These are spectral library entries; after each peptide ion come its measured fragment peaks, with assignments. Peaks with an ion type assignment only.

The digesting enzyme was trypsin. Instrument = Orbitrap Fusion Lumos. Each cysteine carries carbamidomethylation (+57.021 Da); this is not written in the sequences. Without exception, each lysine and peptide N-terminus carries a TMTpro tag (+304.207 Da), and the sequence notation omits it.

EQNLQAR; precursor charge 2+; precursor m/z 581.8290
175.12 | 50 [y1]; 229.13 | 13 [y2-17]; 246.16 | 12 [y2]; 374.21 | 12 [y3]; 434.26 | 29 [b1]; 487.30 | 12 [y4]; 562.32 | 47 [b2]; 584.32 | 26 [y5-17]
659.34 | 15 [b3-17]; 676.36 | 100 [b3]; 729.40 | 66 [y6]; 761.45 | 18 [a4]; 789.44 | 54 [b4]; 917.50 | 34 [b5]
Certainty: 0.99

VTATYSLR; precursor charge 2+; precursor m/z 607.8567
175.12 | 100 [y1]; 271.18 | 24 [y2-17]; 288.20 | 12 [y2]; 305.21 | 24 [intact tag]; 334.14 | 10 [TYS-18 internal]; 352.15 | 7 [TYS internal]; 358.21 | 24 [y3-17]; 375.23 | 13 [y3]
376.29 | 25 [a1]; 404.28 | 55 [b1]; 423.19 | 5 [ATYS internal]; 487.32 | 5 [b2-18]; 505.33 | 31 [b2]; 521.27 | 12 [y4-17]; 538.30 | 12 [y4]; 548.37 | 7 [a3]
558.35 | 6 [b3-18]; 576.37 | 46 [b3]; 598.85 | 25 [precursor-18^2]; 622.32 | 10 [y5-17]; 639.35 | 11 [y5]; 649.42 | 7 [a4]; 659.41 | 31 [b4-18]; 677.41 | 84 [b4]
710.38 | 27 [y6]; 794.40 | 7 [y7-17]; 811.43 | 80 [y7]; 822.47 | 10 [b5-18]; 840.48 | 40 [b5]; 909.50 | 39 [b6-18]; 927.51 | 57 [b6]
Certainty: 0.99